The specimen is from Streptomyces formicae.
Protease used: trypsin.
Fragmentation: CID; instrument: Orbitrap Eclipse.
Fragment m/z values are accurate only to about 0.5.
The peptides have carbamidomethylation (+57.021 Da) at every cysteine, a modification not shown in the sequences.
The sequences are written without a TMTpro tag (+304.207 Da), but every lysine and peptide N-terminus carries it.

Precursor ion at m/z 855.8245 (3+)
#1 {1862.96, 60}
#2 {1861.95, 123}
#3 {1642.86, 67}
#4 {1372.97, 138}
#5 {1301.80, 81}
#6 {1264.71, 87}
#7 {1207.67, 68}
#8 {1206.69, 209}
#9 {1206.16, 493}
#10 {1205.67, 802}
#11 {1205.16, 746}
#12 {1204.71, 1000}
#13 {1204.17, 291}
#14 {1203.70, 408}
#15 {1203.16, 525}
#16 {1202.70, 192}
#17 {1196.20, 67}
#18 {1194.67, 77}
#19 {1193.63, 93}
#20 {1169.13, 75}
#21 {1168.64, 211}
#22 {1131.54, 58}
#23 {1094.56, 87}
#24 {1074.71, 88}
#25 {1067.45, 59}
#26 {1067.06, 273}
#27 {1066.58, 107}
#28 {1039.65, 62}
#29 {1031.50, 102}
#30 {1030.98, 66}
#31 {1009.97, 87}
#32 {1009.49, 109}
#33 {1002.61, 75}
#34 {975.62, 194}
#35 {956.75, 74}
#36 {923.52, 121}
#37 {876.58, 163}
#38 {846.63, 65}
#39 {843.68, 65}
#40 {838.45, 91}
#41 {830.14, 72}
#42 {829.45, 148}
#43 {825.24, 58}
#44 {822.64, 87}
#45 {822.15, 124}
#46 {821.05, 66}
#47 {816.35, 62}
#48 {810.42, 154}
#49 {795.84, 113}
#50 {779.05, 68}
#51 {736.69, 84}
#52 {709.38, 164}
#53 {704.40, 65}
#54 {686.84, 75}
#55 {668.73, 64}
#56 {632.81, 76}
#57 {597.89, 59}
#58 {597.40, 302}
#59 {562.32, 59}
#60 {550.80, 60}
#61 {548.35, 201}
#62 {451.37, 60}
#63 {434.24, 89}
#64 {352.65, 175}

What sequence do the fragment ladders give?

The precursor has m/z 855.8245 and charge 3+, which gives a neutral mass of 2564.452 Da.

The y ions, taken from the C-terminus, build up from water plus a proton (19.018):
y1 451.37: +432.35 = K(+304.21)
y2 548.35: +96.98 = P
y3 704.40: +156.05 = R
y5 876.58: +172.18 = perhaps A + T, or D + G (order unknown)
y6 975.62: +99.04 = V
y7 1074.71: +99.09 = V
y8 1202.70: +127.99 = Q
y9 1301.80: +99.10 = V
y10 1372.97: +71.17 = A
y(n) 1642.86: +269.89 = perhaps N + R (order unknown)
Taking the last y ion from MH+ leaves 922.60 = perhaps K(+304.21) + W, after taking off the terminal +304.21 (order unknown)

b ladder, read from the N-terminal end, beginning with a proton (1.007):
b1 434.24: +433.23 = E with the terminal +304.21
b(n) 562.32: +128.08 = perhaps Q, or A + G (order unknown)
b(n) 709.38: +147.06 = F
b(n) 810.42: +101.04 = T
b(n) 923.52: +113.10 = L/I
b(n) 1094.56: +171.04 = perhaps G + N (order unknown)
b(n) 1193.63: +99.07 = V
b(n) 1264.71: +71.08 = A
b(n) 1861.95: +597.24 = residues not identified by this step
Delta (MH+ - H2O - last b): 685.50 = residues not identified by this step

These steps get as far as E<128.08>FTL<171.04>VAVQVV<172.18>RPK, leaving the gaps open. Each L may be isoleucine.

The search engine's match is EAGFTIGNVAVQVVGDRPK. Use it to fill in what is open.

AG weighs 128.059, for the gap of 128.08.
GN weighs 171.064, for the gap of 171.04.
GD weighs 172.048, for the gap of 172.18.
Total: 2564.457 Da calculated, 2564.452 Da from the precursor.

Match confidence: 99%
Annotation:
597.40	b9++
1067.06	y18++
548.35	y2+
975.62	y6+
1202.70	y8+
352.65	y3++
709.38	b4+
876.58	y5+
810.42	b5+
1372.97	y10+
822.15	y13++
1861.95	b16+
923.52	b6+
795.84	b13++
1009.49	b17++
1031.50	y17++
1193.63	b9+
434.24	b1+
1074.71	y7+
1094.56	b8+
1264.71	b10+
736.69	y11++
1301.80	y9+
1194.67	b9+ iso1
632.81	b10++
1002.61	y16++
686.84	y10++
1642.86	y13+
704.40	y3+
668.73	y16+++
1862.96	b16+ iso1
451.37	y1+
562.32	b3+